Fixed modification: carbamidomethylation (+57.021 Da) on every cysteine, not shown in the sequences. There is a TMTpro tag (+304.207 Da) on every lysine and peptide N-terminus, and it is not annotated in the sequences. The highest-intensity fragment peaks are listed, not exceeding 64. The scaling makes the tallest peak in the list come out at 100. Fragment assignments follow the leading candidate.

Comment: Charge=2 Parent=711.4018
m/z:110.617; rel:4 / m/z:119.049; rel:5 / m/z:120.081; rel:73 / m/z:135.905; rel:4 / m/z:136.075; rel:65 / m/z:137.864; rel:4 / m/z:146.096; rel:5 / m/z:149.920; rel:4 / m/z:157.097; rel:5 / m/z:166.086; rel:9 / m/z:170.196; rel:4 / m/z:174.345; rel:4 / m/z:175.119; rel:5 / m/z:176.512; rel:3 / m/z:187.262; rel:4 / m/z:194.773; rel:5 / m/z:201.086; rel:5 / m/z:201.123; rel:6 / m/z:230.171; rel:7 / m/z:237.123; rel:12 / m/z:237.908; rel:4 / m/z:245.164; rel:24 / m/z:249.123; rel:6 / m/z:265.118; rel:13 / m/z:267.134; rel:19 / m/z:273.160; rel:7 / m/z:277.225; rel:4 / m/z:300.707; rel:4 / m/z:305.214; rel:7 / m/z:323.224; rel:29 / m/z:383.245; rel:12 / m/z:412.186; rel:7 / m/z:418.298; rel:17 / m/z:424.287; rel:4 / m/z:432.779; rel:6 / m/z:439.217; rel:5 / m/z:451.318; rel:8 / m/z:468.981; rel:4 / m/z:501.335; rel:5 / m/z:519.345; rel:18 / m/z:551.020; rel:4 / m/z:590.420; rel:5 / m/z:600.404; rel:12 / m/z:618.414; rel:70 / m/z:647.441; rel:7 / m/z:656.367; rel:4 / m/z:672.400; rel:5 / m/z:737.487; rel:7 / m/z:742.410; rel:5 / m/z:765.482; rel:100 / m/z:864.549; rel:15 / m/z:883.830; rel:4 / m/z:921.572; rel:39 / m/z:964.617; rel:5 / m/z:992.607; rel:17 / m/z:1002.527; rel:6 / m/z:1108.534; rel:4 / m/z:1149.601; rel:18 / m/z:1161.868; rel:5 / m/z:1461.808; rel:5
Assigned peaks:
* 166.09 = y1
* 267.13 = y2
* 418.30 = b1
* 519.35 = b2
* 618.41 = b3
* 765.48 = b4
* 864.55 = b5
* 921.57 = b6
* 992.61 = b7
* 249.12 = y2-H2O
* 412.19 = y3-H2O
* 501.34 = b2-H2O
* 600.40 = b3-H2O
* 590.42 = a3
* 737.49 = a4
* 964.62 = a7
* 157.10 = internal-VG
* 201.12 = internal-TV
* 237.12 = internal-YT-CO
* 265.12 = internal-YT
* 120.08 = immonium F
* 136.08 = immonium Y
* 305.21 = tag ion
Hits:
  LTVFVGAYTF | 99%
PTMs: only the fixed ones; Formula: C64[13C]7H105N11[15N]2O17; Theoretical neutral mass: 1420.7927 Da; Matched intensity: 69%; Bond coverage: 9 of 9; Organism: Homo sapiens; Measured neutral mass: 1420.789 Da

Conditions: Sample from Homo sapiens. Cleaved with trypsin. Fragmentation by HCD; spectra measured on Orbitrap Exploris 480.